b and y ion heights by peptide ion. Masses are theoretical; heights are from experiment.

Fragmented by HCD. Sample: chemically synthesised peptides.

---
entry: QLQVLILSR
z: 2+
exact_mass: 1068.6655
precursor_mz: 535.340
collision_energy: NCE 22
mass_to_charge: [175.119, 242.150, 262.151, 301.205, 350.739, 370.208, 375.235, 414.769, 469.277, 471.311, 488.319, 582.361, 601.403, 695.445, 700.472, 808.529, 828.530, 895.561, 941.614]
h: [5, 40, 32, 1, 1, 17, 87, 13, 11, 4, 83, 7, 100, 4, 48, 2, 57, 1, 3]
ion: ["y1", "b2", "y2", "y5(2+)", "y6(2+)", "b3", "y3", "y7(2+)", "b4", "y8(2+)", "y4", "b5", "y5", "b6", "y6", "b7", "y7", "b8", "y8"]

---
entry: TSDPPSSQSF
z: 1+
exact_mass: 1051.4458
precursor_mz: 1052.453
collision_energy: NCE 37
mass_to_charge: [166.086, 189.087, 253.118, 304.114, 381.177, 401.167, 468.209, 498.219, 555.241, 585.251, 652.294, 672.284, 749.346, 800.342, 887.374]
h: [9, 3, 7, 16, 4, 10, 3, 7, 2, 5, 30, 10, 100, 6, 1]
ion: ["y1", "b2", "y2", "b3", "y3", "b4", "y4", "b5", "y5", "b6", "y6", "b7", "y7", "b8", "b9"]

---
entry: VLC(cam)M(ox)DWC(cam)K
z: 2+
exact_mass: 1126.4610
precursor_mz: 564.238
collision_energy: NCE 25
mass_to_charge: [147.113, 213.160, 307.143, 373.190, 378.146, 458.162, 493.223, 514.704, 520.226, 608.250, 635.253, 755.285, 821.332, 915.316, 981.363, 1028.400]
h: [9, 32, 9, 7, 1, 60, 8, 39, 1, 9, 2, 20, 2, 100, 3, 16]
ion: ["y1", "b2", "y2", "b3", "y5(2+)", "y6(2+)", "y3", "y7(2+)", "b4", "y4", "b5", "y5", "b6", "y6", "b7", "y7"]

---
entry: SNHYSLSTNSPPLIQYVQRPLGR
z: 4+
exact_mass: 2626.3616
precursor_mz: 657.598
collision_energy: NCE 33
mass_to_charge: [175.119, 202.082, 232.140, 339.141, 442.277, 480.621, 494.788, 502.204, 512.972, 546.241, 558.817, 589.237, 671.901, 702.321, 720.428, 768.954, 789.353, 812.470, 869.492, 890.400, 1004.443, 1091.475]
h: [6, 4, 2, 6, 19, 9, 2, 7, 50, 4, 6, 6, 13, 6, 100, 58, 6, 11, 6, 3, 4, 4]
ion: ["y1", "b2", "y2", "b3", "y4", "y12(3+)", "y8(2+)", "b4", "y13(3+)", "b10(2+)", "y9(2+)", "b5", "y11(2+)", "b6", "y12(2+)", "y13(2+)", "b7", "y14(2+)", "y15(2+)", "b8", "b9", "b10"]

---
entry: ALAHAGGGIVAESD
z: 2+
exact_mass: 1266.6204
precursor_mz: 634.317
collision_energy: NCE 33
mass_to_charge: [134.045, 185.128, 221.077, 350.119, 374.709, 393.224, 421.157, 424.243, 459.761, 464.262, 521.283, 578.305, 635.326, 748.410, 847.478, 918.516, 1047.558]
h: [32, 2, 79, 8, 6, 10, 4, 20, 7, 17, 6, 6, 29, 100, 74, 44, 24]
ion: ["y1", "b2", "y2", "y3", "b9(2+)", "b4", "y4", "b10(2+)", "b11(2+)", "b5", "b6", "b7", "b8", "b9", "b10", "b11", "b12"]

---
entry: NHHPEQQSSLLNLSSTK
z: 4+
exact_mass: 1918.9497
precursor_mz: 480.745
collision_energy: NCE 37
mass_to_charge: [147.113, 248.160, 252.109, 308.135, 335.193, 372.165, 389.168, 422.225, 436.194, 479.710, 523.226, 535.309, 615.263, 649.352, 743.322, 762.436]
h: [53, 40, 44, 7, 43, 67, 75, 74, 100, 31, 11, 46, 25, 84, 42, 13]
ion: ["y1", "y2", "b2", "b5(2+)", "y3", "b6(2+)", "b3", "y4", "b7(2+)", "b8(2+)", "b9(2+)", "y5", "b5", "y6", "b6", "y7"]